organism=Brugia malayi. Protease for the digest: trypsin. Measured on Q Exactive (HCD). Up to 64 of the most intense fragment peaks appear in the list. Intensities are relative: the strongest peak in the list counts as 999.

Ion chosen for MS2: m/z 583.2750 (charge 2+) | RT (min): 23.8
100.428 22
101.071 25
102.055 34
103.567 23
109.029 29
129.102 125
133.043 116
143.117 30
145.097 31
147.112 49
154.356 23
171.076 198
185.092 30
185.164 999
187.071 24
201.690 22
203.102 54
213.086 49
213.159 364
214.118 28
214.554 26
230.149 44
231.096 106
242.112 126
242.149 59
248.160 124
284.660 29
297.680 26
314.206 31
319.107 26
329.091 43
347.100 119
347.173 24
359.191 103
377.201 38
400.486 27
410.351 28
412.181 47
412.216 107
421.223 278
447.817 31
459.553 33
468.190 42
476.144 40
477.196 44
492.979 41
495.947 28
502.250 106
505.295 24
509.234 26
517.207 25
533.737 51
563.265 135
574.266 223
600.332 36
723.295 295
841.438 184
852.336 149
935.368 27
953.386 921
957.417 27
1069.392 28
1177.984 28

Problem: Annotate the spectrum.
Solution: {"y1": 147.112, "y2": 248.160, "y3": 377.201, "y5": 563.265, "y6": 723.295, "y7": 852.336, "y8": 953.386, "y8^2": 477.196, "y9^2": 533.737, "b2": 213.159, "b3": 314.206, "y1-H2O": 129.102, "y2-H2O": 230.149, "y3-H2O": 359.191, "y8-H2O": 935.368, "y8-H2O^2": 468.190, "a2": 185.164, "p-H2O^2": 574.266, "int(GE)": 187.071, "int(TE-CO)": 203.102, "int(TE-H2O)": 213.086, "int(TE)": 231.096, "int(EC[+57.0215]G-H2O)": 329.091, "int(EC[+57.0215]G)": 347.100, "int(EC[+57.0215]GE)": 476.144, "Imm-E": 102.055, "Imm-C(cam)": 133.043}

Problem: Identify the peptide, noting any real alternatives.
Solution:
1) VITEC[+57.0215]GEETK [0.99]

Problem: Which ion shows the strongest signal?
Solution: The peak at m/z 185.164 is assigned to a2, which represents the first 2 residues (VI), charge 1+, minus CO.

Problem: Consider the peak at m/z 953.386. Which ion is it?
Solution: That's y8 at m/z 953.386, in other words the last 8 residues (TECGEETK), charge 1+.